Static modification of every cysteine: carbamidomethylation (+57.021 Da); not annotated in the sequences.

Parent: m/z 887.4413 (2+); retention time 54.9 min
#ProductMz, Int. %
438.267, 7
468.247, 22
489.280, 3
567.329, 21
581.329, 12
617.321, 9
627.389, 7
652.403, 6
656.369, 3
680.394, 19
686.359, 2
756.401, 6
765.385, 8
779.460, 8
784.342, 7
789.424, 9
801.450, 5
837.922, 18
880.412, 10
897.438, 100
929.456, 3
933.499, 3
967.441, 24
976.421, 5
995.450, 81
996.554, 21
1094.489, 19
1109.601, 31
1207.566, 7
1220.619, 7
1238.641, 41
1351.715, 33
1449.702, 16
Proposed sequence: VPQLEIVPNS[Phospho]AEERL, probability 0.99
Modified residues: phosphorylation on S10 | Formula: C74H125N20O28P | Precursor mass error: -1.7 ppm | Bond coverage: 7 of 14 | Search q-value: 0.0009 | Protein's organism: Bos taurus
Fragment annotation: b4+ 438.267, int. PQLEI 581.329, y5+ 617.321, a6+ 652.403, b6+ 680.394, y6-H3PO4+ 686.359, b7+ 779.460, y14++ 837.922, y8-H3PO4+ 897.438, y9+ 1094.489, y10-H3PO4+ 1109.601, y10+ 1207.566, y11-H3PO4+ 1238.641, y12-H3PO4+ 1351.715, y12+ 1449.702

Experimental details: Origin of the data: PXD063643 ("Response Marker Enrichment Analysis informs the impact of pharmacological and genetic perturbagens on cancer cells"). The sample is from Homo sapiens. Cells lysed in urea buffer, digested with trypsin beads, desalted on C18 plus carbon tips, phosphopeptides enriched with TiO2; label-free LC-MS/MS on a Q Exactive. Experimental condition: strain: P31/FUJ; material: acute myeloid leukaemia cell line cells; health: acute myeloid leukaemia; treatment: cytarabine; dose: 2 µM; time: 2 h; extract: phosphopeptide enrichment (TiO2). Proteolysis: trypsin. Run on Q Exactive.